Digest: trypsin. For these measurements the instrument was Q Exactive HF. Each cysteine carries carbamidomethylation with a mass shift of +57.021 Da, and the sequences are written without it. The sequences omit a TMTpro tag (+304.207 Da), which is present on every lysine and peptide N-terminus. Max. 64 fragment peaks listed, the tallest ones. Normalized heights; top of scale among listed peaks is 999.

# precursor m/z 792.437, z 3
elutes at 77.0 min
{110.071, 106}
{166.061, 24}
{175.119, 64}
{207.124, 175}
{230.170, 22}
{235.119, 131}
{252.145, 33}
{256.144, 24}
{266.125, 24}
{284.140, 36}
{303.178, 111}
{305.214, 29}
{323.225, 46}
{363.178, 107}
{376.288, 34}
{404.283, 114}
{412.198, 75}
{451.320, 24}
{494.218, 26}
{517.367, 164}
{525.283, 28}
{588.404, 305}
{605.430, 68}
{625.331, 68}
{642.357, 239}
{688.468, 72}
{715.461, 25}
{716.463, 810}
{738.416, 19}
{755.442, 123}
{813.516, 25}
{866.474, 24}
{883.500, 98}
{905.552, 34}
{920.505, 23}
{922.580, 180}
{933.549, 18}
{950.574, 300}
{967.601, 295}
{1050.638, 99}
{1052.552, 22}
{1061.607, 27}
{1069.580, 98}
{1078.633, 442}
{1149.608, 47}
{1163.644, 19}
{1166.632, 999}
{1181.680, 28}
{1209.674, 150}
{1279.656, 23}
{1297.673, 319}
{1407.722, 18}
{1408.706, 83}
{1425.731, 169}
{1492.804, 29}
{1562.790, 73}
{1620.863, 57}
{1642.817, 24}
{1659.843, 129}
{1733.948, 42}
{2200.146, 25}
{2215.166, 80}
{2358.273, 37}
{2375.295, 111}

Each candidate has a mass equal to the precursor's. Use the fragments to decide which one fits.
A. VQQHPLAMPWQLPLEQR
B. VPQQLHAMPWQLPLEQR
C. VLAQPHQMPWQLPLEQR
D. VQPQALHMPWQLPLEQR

Answer C: VLAQPHQMPWQLPLEQR.

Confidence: 99%
Ion assignments:
| m/z | ion |
|---|---|
| 110.071 | imm. H |
| 175.119 | y1 |
| 207.124 | internal PH-CO |
| 235.119 | internal PH |
| 256.144 | internal PW-CO |
| 266.125 | internal HQ |
| 284.140 | internal PW |
| 303.178 | y2 |
| 305.214 | intact tag |
| 363.178 | internal QPH |
| 376.288 | a1 |
| 404.283 | b1 |
| 412.198 | internal PWQ |
| 494.218 | internal PHQM |
| 517.367 | b2 |
| 525.283 | internal PWQL |
| 588.404 | b3 |
| 625.331 | y5-NH3 |
| 642.357 | y5 |
| 688.468 | a4 |
| 716.463 | b4 |
| 738.416 | y6-NH3 |
| 755.442 | y6 |
| 813.516 | b5 |
| 866.474 | y7-NH3 |
| 883.500 | y7 |
| 922.580 | a6 |
| 933.549 | b6-NH3 |
| 950.574 | b6 |
| 1050.638 | a7 |
| 1052.552 | y8-NH3 |
| 1061.607 | b7-NH3 |
| 1069.580 | y8 |
| 1078.633 | b7 |
| 1149.608 | y9-NH3 |
| 1166.632 | y9 |
| 1181.680 | a8 |
| 1209.674 | b8 |
| 1279.656 | y10-H2O |
| 1297.673 | y10 |
| 1407.722 | y11-H2O |
| 1408.706 | y11-NH3 |
| 1425.731 | y11 |
| 1492.804 | b10 |
| 1562.790 | y12 |
| 1620.863 | b11 |
| 1642.817 | y13-NH3 |
| 1659.843 | y13 |
| 1733.948 | b12 |
| 2375.295 | precursor |